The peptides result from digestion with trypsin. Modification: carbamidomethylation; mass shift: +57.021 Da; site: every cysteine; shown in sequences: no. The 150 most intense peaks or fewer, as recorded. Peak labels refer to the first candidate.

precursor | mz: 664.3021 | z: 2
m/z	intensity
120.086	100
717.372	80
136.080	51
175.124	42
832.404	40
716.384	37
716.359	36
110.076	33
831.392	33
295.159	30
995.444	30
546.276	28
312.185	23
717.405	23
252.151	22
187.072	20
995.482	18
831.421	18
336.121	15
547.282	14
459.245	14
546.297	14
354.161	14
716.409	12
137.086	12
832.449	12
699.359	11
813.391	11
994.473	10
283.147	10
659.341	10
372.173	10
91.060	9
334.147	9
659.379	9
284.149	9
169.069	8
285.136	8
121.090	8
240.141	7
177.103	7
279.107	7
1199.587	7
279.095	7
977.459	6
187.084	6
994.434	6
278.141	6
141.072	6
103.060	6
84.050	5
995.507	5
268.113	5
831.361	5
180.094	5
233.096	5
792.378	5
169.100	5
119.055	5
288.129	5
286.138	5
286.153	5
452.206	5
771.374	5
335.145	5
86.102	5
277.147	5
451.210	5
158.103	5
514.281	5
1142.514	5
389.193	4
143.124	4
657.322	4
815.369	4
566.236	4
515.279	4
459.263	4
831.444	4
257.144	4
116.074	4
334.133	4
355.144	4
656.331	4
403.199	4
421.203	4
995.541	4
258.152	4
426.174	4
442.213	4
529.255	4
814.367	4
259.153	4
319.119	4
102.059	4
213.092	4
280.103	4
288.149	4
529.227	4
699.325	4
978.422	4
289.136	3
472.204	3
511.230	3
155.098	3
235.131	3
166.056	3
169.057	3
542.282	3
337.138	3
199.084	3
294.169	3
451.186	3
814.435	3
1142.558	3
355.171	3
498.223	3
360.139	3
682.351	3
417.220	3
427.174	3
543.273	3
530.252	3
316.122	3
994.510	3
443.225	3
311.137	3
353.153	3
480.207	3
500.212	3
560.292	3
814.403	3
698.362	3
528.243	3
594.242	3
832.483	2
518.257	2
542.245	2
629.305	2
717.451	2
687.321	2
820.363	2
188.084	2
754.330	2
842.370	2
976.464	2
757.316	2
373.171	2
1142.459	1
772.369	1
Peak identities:
y1 +R: 175.124
y2 +H: 312.185
y3 +F: 459.245
y4 +S: 546.276
y5 +L: 659.379
y6 +G: 716.384
y7 +D: 831.421
y8 +Y: 994.473
b2 +EG: 187.072
b3 +F: 334.133
y2-18: 294.169
y2-17: 295.159
y3-17: 442.213
y4-17: 529.255
y6-18: 698.362
y6-17: 699.359
y7-18: 813.391
y7-17: 814.367
y8-18: 976.464
y8-17: 977.459
b2-18: 169.057
b3-18: 316.122
b5-18: 594.242
a1: 102.059
int DGL: 286.138
int YDG: 336.121
int SFH-18: 354.161
int SFH: 372.173
int DGLS: 373.171
int SFH-18 iso1: 355.171
y4 iso1: 547.282
y7-18 iso1: 814.403
Leading candidate: EGFYDGLSFHR
Probability correct: 99%
Mods: none; Elemental formula: C61H82N16O18; Theoretical neutral mass: 1326.5993 Da; Mass error: -7.3 ppm; Intensity explained: 27%; Observed mass: 1326.590 Da; Order not shown by the fragments: E1-G2